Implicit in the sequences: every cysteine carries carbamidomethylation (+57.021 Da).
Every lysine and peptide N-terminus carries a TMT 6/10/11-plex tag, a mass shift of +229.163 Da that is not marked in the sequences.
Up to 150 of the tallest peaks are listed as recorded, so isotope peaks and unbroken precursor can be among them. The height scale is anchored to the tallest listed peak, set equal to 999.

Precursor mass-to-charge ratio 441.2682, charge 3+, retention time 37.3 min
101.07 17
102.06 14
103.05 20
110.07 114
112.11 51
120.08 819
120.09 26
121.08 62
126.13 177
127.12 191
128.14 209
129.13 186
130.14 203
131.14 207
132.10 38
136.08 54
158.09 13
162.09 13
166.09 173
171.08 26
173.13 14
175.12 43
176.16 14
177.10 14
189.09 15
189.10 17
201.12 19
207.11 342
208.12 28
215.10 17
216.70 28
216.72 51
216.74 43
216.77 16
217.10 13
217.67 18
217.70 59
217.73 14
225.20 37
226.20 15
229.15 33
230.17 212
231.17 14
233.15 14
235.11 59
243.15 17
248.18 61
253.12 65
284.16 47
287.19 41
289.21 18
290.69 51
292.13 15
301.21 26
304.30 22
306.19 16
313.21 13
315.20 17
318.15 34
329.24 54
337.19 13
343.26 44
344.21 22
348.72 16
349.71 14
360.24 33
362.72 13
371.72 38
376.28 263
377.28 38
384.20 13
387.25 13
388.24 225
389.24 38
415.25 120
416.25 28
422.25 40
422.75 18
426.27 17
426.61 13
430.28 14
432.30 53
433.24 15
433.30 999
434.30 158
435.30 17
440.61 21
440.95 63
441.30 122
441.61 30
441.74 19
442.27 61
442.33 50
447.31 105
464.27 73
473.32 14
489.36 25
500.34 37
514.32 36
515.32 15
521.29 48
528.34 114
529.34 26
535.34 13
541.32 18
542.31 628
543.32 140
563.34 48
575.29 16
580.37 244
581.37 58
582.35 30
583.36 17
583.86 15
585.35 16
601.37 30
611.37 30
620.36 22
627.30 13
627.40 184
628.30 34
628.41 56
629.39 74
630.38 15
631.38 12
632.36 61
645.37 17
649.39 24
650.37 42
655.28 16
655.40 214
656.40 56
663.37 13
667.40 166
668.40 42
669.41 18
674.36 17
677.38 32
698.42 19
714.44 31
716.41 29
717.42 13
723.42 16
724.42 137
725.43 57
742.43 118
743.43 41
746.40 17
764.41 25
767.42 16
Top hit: GTPGLSFGK
How sure: 0.99
Formula: C55[13C]8H102N12[15N]2O16 | Matched intensity: 67% | Bonds covered: 7 of 8 | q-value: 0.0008 | Neutral mass: 1320.783 Da | Residues the ladder does not order: P3-G4
Fragment annotation:
y1	376.28
y2	433.30
y3	580.37
y3 2+	290.69
y4	667.40
b1	287.19
b2	388.24
b4	542.31
b5	655.40
b6	742.43
y3-NH3	563.34
y4-H2O	649.39
y4-NH3	650.37
b6-H2O	724.42
a2	360.24
a4	514.32
a5	627.40
a6	714.44
internal-LS-CO	173.13
internal-LS	201.12
internal-SF-CO	207.11
internal-SF-H2O	217.10
internal-SF	235.11
internal-SFG	292.13
imm. F	120.08
intact tag	230.17
tag reporter	126.13
tag reporter	127.12
tag reporter	128.14
tag reporter	129.13
tag reporter	130.14
tag reporter	131.14
imm. F M+1	121.08
internal-SF-CO M+1	208.12
intact tag M+1	231.17
y1 M+1	377.28
b2 M+1	389.24
y2 M+1	434.30
y2 M+2	435.30
a4 M+1	515.32
b4 M+1	543.32
y3 M+1	581.37
a5 M+1	628.41
b5 M+1	656.40
y4 M+1	668.40
b6-H2O M+1	725.43
b6 M+1	743.43

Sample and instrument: The sample derives from Rattus norvegicus. Sample details: material: adenohypophysis; multiplexed conditions: negative control and GnRH (gonadorelin) treated. Cleaved with trypsin. Peptides were fragmented with HCD and the spectra were recorded on Q Exactive HF.